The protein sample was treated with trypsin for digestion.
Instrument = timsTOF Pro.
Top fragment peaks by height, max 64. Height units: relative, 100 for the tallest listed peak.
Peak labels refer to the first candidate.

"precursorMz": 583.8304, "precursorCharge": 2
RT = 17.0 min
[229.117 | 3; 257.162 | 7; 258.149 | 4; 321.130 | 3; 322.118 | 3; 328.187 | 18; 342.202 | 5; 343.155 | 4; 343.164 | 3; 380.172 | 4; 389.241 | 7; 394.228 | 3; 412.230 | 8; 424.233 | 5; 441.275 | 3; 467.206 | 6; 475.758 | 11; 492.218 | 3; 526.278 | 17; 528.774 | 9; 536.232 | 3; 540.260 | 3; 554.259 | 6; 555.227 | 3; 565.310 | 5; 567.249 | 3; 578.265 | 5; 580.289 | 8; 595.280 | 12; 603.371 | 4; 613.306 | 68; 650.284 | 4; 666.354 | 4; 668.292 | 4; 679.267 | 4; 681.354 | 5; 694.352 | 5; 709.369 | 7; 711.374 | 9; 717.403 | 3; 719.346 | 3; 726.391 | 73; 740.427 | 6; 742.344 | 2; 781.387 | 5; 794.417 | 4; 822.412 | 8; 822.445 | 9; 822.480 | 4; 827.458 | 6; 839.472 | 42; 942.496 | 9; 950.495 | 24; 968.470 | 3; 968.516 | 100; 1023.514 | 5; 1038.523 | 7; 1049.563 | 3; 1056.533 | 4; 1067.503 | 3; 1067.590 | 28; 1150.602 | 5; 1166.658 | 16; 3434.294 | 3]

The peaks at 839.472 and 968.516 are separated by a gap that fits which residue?
Measured gap 129.044 versus residue mass 129.043: a match to glutamate (E).

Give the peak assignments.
[(412.230, "y3"), (526.278, "y4"), (613.306, "y5"), (726.391, "y6"), (839.472, "y7"), (968.516, "y8"), (1067.590, "y9"), (328.187, "b3"), (441.275, "b4"), (257.162, "y2-H2O"), (258.149, "y2-NH3"), (709.369, "y6-NH3"), (822.445, "y7-NH3"), (950.495, "y8-H2O"), (475.758, "y8-H2O^2+"), (1049.563, "y9-H2O"), (1166.658, "precursor"), (229.117, "int(VE)"), (342.202, "int(VEL)")]

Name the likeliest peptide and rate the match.
- VVELISNHQK: 0.99

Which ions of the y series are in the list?
y3, y4, y5, y6, y7, y8 and y9.